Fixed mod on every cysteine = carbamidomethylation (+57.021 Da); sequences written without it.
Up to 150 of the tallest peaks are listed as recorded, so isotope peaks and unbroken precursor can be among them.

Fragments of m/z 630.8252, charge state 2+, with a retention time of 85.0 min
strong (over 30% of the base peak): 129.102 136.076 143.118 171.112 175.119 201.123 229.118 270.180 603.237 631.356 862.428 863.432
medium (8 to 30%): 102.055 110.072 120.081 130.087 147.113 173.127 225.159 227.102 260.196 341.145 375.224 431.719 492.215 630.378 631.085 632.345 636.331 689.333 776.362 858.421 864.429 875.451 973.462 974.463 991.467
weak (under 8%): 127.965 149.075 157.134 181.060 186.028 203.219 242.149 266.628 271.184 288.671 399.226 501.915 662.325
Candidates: {"GIVEPENFDIK": "near certain"}
Explained intensity: 69%
Taxon: Bacillus atrophaeus
What each peak is: 147.113 (y1+), 260.196 (y2+), 375.224 (y3+), 636.331 (y5+), 862.428 (y7+), 431.719 (y7++), 991.467 (y8+), 171.112 (b2+), 270.180 (b3+), 399.226 (b4+), 129.102 (y1-H2O+), 130.087 (y1-NH3+), 973.462 (y8-H2O+), 143.118 (a2+), 201.123 (VE-CO internal), 227.102 (EP internal), 229.118 (VE internal), 341.145 (PEN internal), 603.237 (PENFD internal), 102.055 (immonium E), 120.081 (immonium F), 271.184 (b3+ iso1), 863.432 (y7+ iso1), 864.429 (y7+ iso2), 974.463 (y8-H2O+ iso1)

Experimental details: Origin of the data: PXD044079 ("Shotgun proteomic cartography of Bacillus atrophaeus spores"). Sample species: Bacillus atrophaeus ATCC 9372. Sample conditions: strain: ATCC 9372; material: spores; extract: SDS-PAGE single band, trypsin digest. The digestion used trypsin. Instrument | Q Exactive HF.